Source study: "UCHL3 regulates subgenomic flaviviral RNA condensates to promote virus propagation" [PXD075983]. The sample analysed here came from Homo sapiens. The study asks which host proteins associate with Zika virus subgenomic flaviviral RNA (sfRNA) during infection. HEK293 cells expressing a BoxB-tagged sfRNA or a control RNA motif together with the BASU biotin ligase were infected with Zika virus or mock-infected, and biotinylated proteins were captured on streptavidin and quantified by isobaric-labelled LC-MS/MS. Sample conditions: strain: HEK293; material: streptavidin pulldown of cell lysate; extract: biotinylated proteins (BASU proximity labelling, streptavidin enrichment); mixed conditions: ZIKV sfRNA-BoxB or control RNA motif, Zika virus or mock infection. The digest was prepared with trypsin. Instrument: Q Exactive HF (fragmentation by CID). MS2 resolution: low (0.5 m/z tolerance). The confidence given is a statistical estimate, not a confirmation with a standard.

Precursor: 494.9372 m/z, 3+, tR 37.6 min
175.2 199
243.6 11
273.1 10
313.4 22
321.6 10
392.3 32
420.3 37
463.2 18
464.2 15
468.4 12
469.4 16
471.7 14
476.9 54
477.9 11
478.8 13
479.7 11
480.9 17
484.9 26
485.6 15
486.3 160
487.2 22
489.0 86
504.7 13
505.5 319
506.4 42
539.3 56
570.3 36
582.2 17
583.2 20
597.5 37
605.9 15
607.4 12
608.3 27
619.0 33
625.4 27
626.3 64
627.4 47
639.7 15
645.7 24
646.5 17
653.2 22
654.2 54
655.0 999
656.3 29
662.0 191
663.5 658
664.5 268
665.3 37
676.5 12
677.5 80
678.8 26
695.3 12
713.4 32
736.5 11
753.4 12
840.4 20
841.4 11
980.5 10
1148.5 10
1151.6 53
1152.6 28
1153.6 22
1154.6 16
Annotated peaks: 175.2: y1 +R, 486.3: y4 +PVD, 392.3: b1 +(+304.21)-S, 539.3: b2 +F, 626.3: b3 +S, 713.4: b4 +S, 597.5: b8^2+, 655.0: b9^2+ +D, 625.4: y5-NH3, 420.3: y7-H2O^2+, 608.3: b3-H2O, 489.0: precursor-H2O^3+, 487.2: y4 13C
Possible peptides:
#1 (+304.21)-SFSSQRPVDR: 99%
Monoisotopic mass: 1481.7911 Da; Share of listed intensity explained: 42%; Bonds covered: 7 of 9; Protein match: Protein PRRC2C (PRRC2C, Q9Y520); Position in protein: 1542-1551; Precursor neutral mass: 1481.790 Da